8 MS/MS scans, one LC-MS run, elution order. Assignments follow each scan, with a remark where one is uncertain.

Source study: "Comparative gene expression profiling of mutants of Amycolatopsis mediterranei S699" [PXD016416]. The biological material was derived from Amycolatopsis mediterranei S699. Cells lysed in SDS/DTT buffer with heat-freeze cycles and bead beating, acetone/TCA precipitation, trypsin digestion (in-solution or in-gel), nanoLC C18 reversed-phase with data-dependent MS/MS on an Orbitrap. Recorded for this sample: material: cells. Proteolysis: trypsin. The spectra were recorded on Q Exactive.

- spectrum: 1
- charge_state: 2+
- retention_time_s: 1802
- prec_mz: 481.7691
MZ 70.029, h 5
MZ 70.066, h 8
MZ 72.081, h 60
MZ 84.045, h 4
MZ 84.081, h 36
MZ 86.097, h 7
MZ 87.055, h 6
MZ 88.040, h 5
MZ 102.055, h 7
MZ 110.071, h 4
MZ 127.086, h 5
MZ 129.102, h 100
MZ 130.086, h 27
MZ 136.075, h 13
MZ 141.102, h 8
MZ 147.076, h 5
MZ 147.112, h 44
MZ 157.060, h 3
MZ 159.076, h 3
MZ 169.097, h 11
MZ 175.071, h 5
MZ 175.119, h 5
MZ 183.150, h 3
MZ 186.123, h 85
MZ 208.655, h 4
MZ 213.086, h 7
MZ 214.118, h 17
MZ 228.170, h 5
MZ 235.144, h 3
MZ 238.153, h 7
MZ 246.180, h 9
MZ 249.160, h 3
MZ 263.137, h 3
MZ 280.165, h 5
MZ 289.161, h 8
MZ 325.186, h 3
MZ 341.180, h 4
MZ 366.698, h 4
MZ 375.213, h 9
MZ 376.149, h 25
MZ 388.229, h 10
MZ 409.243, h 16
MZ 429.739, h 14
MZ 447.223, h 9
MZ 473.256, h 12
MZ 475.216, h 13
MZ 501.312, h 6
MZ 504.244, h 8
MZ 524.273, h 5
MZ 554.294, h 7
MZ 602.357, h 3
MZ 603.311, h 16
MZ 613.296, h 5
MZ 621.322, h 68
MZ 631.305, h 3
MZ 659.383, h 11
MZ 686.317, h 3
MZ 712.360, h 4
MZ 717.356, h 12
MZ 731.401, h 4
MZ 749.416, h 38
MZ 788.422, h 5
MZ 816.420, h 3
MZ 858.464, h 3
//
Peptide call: NVKPDYVK
Certainty: 99%
PTMs: none
Mass error: +0.4 ppm
Protein: Superoxide dismutase (RAM_43515, A0A9R0P6M6)
Order not fixed by the main ion series: N1-V2
Peak annotations:
| m/z | ion |
|---|---|
| 129.102 | y1-H2O |
| 186.123 | a2 |
| 621.322 | y5 |
| 72.081 | imm(V) |
| 147.112 | y1 |
| 749.416 | y6 |
| 84.081 | imm(K-NH3) |
| 130.086 | y1-NH3 |
| 376.149 | internal PDY |
| 214.118 | b2 |
| 409.243 | y3 |
| 603.311 | y5-H2O |
| 475.216 | internal PDYV |
| 136.075 | imm(Y) |
| 717.356 | b6 |
| 473.256 | parent-NH3 2+ |
| 246.180 | y2 |
| 375.213 | y6 2+ |
| 504.244 | internal KPDY |
| 70.066 | imm(P) |
| 213.086 | internal PD |
| 554.294 | b5 |
| 87.055 | a1 |
| 88.040 | imm(D) |
| 524.273 | y4 |
| 228.170 | y2-H2O |
| 731.401 | y6-H2O |
| 341.180 | internal KPD |
| 366.698 | y6-NH3 2+ |
| 325.186 | b3-NH3 |
| 816.420 | b7 |
| 235.144 | internal YV-CO |
| 263.137 | internal YV |
Apparently also in the isolation window: SSEGTIVGGR [z=2] - b2 175.071, y1 175.119, y3 289.161, y4 388.229, y5 501.312, y6 602.357, y7 659.383, y8 788.422

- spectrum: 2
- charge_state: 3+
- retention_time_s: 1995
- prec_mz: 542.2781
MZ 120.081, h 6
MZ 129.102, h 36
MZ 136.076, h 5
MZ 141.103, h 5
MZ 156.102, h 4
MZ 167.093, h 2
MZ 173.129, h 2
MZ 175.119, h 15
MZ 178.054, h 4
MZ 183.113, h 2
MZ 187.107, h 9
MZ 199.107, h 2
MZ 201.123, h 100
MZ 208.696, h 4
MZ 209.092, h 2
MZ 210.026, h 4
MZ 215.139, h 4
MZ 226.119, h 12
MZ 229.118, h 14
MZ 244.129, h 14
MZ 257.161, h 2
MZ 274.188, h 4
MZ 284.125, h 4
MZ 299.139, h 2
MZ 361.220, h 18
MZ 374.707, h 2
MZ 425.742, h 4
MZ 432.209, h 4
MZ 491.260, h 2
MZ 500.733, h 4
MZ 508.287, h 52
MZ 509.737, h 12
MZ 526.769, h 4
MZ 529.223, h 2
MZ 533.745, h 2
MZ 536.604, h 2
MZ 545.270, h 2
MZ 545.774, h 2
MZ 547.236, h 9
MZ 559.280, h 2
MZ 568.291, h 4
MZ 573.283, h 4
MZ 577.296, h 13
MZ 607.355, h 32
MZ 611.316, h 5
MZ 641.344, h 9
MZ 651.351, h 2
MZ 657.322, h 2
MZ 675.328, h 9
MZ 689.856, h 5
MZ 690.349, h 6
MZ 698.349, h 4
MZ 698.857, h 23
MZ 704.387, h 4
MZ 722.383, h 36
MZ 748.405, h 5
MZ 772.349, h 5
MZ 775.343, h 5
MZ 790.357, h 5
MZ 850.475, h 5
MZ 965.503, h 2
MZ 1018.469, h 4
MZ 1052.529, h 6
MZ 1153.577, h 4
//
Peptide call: DIDKTSDKDVFSVR
Certainty: 99%
PTMs: none
Mass error: +1.3 ppm
Protein: DNA-directed RNA polymerase subunit beta (rpoB, Q9L637)
Order not fixed by the main ion series: D1-I2
Peak annotations:
| m/z | ion |
|---|---|
| 201.123 | a2 |
| 508.287 | y4 |
| 722.383 | y6 |
| 607.355 | y5 |
| 698.857 | y12 2+ |
| 361.220 | y3 |
| 175.119 | y1 |
| 229.118 | b2 |
| 244.129 | internal DK |
| 577.296 | y10 2+ |
| 509.737 | b9 2+ |
| 187.107 | internal SV |
| 641.344 | y11 2+ |
| 120.081 | imm(F) |
| 690.349 | y12-NH3 2+ |
| 1052.529 | y9 |
| 850.475 | y7 |
| 775.343 | b7 |
| 689.856 | y12-H2O 2+ |
| 500.733 | b9-H2O 2+ |
| 1153.577 | y10 |
| 568.291 | y10-H2O 2+ |
| 432.209 | internal DKTS |
| 425.742 | y7 2+ |
| 274.188 | y2 |
| 526.769 | y9 2+ |
| 1018.469 | b9 |
| 573.283 | b5 |
| 536.604 | parent-NH3 3+ |
| 491.260 | y4-NH3 |
| 965.503 | y8 |
| 257.161 | y2-NH3 |

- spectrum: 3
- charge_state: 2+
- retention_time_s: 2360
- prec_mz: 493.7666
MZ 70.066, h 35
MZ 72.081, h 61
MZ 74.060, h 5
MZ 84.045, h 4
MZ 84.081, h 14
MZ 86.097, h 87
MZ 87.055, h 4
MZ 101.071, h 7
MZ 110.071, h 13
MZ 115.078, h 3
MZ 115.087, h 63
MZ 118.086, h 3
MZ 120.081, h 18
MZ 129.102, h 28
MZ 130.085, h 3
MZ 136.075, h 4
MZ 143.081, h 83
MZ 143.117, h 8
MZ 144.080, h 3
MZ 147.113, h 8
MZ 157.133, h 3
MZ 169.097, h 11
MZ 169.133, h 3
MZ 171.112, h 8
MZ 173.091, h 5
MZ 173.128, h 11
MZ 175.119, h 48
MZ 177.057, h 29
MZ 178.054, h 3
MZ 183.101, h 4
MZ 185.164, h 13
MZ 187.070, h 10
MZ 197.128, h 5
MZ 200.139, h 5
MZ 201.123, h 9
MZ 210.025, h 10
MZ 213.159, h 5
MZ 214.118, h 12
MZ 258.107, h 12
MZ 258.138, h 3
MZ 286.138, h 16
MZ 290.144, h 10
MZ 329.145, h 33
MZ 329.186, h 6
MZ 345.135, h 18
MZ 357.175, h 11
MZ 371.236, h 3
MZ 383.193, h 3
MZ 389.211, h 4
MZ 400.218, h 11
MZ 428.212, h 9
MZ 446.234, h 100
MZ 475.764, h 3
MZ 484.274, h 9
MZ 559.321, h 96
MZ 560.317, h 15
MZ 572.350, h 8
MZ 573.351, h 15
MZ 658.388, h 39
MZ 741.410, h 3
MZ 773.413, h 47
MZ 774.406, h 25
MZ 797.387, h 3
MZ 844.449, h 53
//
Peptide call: AAADVLGVDR
Certainty: 99%
PTMs: none
Mass error: -0.6 ppm
Protein: LmbE family protein (RAM_03225, A0A9R0NR70)
Order not fixed by the main ion series: none
Peak annotations:
| m/z | ion |
|---|---|
| 446.234 | y4 |
| 559.321 | y5 |
| 86.097 | imm(L/I) |
| 143.081 | b2 |
| 115.087 | a2 |
| 72.081 | imm(V) |
| 844.449 | y8 |
| 175.119 | y1 |
| 773.413 | y7 |
| 658.388 | y6 |
| 329.145 | b4 |
| 286.138 | internal ADV |
| 185.164 | internal VL-CO |
| 214.118 | b3 |
| 258.107 | internal AAD |
| 357.175 | internal AADV |
| 400.218 | a5 |
| 290.144 | y2 |
| 187.070 | internal AD |
| 428.212 | b5 |
| 143.117 | internal LG-CO |
| 171.112 | internal LG |
| 213.159 | internal VL |
| 389.211 | y3 |

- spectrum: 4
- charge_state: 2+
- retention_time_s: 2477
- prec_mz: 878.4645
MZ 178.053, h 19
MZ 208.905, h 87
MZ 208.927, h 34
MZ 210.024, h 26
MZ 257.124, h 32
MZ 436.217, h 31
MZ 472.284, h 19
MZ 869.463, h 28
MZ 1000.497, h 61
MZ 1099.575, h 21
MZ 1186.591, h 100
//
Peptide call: QGALTVSVTNTPDSPLR
Certainty: 90%
PTMs: none
Mass error: -1.0 ppm
Protein: Glucosamine-6-phosphate deaminase (RAM_44060, A0A9R0UDT2)
Order not fixed by the main ion series: Q1-A3, L4-V6, T9-D13, S14-R17
Peak annotations:
| m/z | ion |
|---|---|
| 1186.591 | y11 |
| 1000.497 | y9 |
| 257.124 | b3 |
| 869.463 | parent-H2O 2+ |
| 1099.575 | y10 |
| 472.284 | y4 |

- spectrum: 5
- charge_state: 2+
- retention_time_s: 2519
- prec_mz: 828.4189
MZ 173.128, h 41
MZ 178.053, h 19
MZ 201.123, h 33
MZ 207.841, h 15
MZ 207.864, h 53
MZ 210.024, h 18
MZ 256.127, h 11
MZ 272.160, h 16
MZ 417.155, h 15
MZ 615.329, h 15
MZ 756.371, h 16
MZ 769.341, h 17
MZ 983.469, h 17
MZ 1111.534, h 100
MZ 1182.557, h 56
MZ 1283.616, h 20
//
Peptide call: TVATTAGATLTNSYER
Certainty: 90%
PTMs: none
Mass error: +4.2 ppm
Protein: RHS repeat-containing protein (RAM_10575, A0A9R0U7K1)
Order not fixed by the main ion series: T1-V2, G7-A8, T9-L10, T11-R16
Peak annotations:
| m/z | ion |
|---|---|
| 1111.534 | y10 |
| 1182.557 | y11 |
| 173.128 | a2 |
| 201.123 | b2 |
| 1283.616 | y12 |
| 769.341 | y6 |
| 983.469 | y8 |
| 272.160 | b3 |

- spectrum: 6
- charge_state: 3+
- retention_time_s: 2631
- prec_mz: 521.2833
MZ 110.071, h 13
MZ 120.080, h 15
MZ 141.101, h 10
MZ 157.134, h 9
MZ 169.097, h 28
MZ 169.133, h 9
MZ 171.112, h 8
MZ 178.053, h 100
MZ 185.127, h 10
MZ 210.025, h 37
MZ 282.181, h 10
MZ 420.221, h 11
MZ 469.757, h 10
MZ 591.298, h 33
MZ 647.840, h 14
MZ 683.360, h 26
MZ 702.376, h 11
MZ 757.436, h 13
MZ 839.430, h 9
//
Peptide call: VPALAGDVHDLEGLR
Certainty: 90%
PTMs: none
Mass error: +1.3 ppm
Protein: Anion-transporting ATPase (RAM_45415, A0A9R0UE75)
Order not fixed by the main ion series: V1-P2, A5-D7, D10-R15
Peak annotations:
| m/z | ion |
|---|---|
| 591.298 | y11 2+ |
| 683.360 | y13 2+ |
| 647.840 | y12 2+ |
| 110.071 | imm(H) |
| 420.221 | y7 2+ |
| 702.376 | y6 |
| 282.181 | internal PAL |
| 469.757 | y8 2+ |
| 839.430 | y7 |
| 169.133 | a2 |

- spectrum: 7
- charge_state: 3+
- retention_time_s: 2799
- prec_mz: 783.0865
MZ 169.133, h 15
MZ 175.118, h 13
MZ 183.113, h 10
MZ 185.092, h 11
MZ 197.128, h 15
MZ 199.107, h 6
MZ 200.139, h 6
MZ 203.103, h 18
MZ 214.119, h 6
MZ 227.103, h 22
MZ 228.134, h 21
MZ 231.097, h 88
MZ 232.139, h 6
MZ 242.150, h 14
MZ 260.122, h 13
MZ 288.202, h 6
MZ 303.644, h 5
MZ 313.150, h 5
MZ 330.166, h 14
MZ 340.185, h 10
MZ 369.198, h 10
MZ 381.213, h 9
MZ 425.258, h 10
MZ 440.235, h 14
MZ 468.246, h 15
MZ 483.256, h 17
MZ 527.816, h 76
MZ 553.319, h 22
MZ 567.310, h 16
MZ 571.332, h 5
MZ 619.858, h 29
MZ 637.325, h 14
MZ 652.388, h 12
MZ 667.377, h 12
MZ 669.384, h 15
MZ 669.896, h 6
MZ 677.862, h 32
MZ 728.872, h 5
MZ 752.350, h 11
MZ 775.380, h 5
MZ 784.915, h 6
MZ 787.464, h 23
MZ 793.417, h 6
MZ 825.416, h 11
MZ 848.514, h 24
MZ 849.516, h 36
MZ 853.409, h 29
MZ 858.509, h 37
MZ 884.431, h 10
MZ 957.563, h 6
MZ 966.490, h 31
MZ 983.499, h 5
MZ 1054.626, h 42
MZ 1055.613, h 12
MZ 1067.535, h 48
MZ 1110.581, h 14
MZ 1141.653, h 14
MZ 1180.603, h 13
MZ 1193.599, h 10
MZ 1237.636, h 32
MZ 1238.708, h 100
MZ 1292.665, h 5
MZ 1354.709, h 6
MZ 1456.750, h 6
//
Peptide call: INPEIQVVYVDNDPVVLAHGR
Certainty: 90%
PTMs: none
Mass error: +1.9 ppm
Protein: S-adenosyl methyltransferase (RAM_46360, A0A9R0P7N4)
Order not fixed by the main ion series: I1-N2, P3-I5, Q6-D13, P14-V15
Peak annotations:
| m/z | ion |
|---|---|
| 848.514 | y8 |
| 553.319 | y5 |
| 228.134 | b2 |
| 567.310 | b5 |
| 440.235 | y4 |
| 175.118 | y1 |
| 652.388 | y6 |
| 369.198 | y3 |
| 200.139 | a2 |
| 232.139 | y2 |

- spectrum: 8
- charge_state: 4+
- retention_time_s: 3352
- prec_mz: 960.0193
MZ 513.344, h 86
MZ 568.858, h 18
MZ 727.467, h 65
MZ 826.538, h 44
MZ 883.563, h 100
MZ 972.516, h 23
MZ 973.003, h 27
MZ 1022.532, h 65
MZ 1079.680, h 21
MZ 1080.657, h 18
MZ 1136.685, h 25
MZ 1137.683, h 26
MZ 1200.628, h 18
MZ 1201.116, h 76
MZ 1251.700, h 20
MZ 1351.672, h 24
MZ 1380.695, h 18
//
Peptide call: IETPKPSTPSAVADVVHDVVTQAGWDGPVGVTLPAVVK
Certainty: 60%
Peak annotations:
| m/z | ion |
|---|---|
| 883.563 | y9 |
| 513.344 | y5 |
| 727.467 | y7 |
| 826.538 | y8 |
| 1137.683 | y12 isotope |
| 1136.685 | y12 |
| 972.516 | b19 2+ |
| 1079.680 | y11 |
| 1200.628 | b24 2+ |
| 568.858 | y12 2+ |